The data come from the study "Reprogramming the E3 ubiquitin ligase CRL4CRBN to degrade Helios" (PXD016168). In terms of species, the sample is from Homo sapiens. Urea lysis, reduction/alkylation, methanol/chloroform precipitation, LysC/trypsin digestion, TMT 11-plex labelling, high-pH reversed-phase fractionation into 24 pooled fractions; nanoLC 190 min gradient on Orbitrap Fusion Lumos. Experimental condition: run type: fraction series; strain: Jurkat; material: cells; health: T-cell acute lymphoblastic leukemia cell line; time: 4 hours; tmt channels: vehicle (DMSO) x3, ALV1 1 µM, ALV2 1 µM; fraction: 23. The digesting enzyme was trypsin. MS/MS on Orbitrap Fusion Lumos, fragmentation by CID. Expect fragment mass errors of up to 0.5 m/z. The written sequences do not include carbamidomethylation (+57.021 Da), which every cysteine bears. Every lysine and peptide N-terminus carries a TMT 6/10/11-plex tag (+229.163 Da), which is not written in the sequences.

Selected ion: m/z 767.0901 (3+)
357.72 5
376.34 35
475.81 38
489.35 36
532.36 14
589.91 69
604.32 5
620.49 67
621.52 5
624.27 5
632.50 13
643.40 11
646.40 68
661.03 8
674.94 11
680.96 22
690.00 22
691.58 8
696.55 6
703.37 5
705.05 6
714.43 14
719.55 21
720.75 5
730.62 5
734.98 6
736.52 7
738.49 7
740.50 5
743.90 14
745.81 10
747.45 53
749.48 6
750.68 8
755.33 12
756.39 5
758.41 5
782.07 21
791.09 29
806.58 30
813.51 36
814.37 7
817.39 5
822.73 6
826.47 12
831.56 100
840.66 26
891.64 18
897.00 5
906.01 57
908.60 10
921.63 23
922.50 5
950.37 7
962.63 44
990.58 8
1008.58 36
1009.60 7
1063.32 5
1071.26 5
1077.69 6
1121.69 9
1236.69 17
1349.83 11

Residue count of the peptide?
The peptide has 16 residues.

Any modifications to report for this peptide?
No modifications to list.

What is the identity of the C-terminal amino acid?
It is lysine (K).

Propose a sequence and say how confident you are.
CPNLVHLDLSDSVMLK
Probability: 99%
Could also be: none found

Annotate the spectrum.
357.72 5 ?
376.34 35 y1
475.81 38 b6 2+
489.35 36 y2
532.36 14 b7 2+
589.91 69 b8 2+
604.32 5 ?
620.49 67 y3
621.52 5 y3 isotope
624.27 5 ?
632.50 13 ?
643.40 11 ?
646.40 68 b9 2+
661.03 8 ?
674.94 11 ?
680.96 22 b10-H2O 2+
690.00 22 b10 2+
691.58 8 ?
696.55 6 ?
703.37 5 ?
705.05 6 ?
714.43 14 b4
719.55 21 y4
720.75 5 ?
730.62 5 ?
734.98 6 y11-H2O 2+
736.52 7 ?
738.49 7 b11-H2O 2+
740.50 5 ?
743.90 14 y11 2+
745.81 10 ?
747.45 53 b11 2+
749.48 6 ?
750.68 8 ?
755.33 12 ?
756.39 5 ?
758.41 5 ?
782.07 21 b12-H2O 2+
791.09 29 b12 2+
806.58 30 y5
813.51 36 b5
814.37 7 b5 isotope
817.39 5 ?
822.73 6 ?
826.47 12 ?
831.56 100 b13-H2O 2+
840.66 26 b13 2+
891.64 18 ?
897.00 5 b14-H2O 2+
906.01 57 b14 2+
908.60 10 ?
921.63 23 y6
922.50 5 y6 isotope
950.37 7 ?
962.63 44 b15 2+
990.58 8 y7-H2O
1008.58 36 y7
1009.60 7 y7 isotope
1063.32 5 ?
1071.26 5 ?
1077.69 6 ?
1121.69 9 y8
1236.69 17 y9
1349.83 11 y10

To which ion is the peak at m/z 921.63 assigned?
m/z 921.63 is labelled y6, which refers to the last 6 residues (DSVMLK), charge 1+.

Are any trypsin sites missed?
It has none.

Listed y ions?
y1, y2, y3, y4, y5, y6, y7, y8, y9, y10 and y11.

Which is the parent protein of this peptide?
S-phase kinase-associated protein 2 (SKP2, Q13309), residues 309 to 324.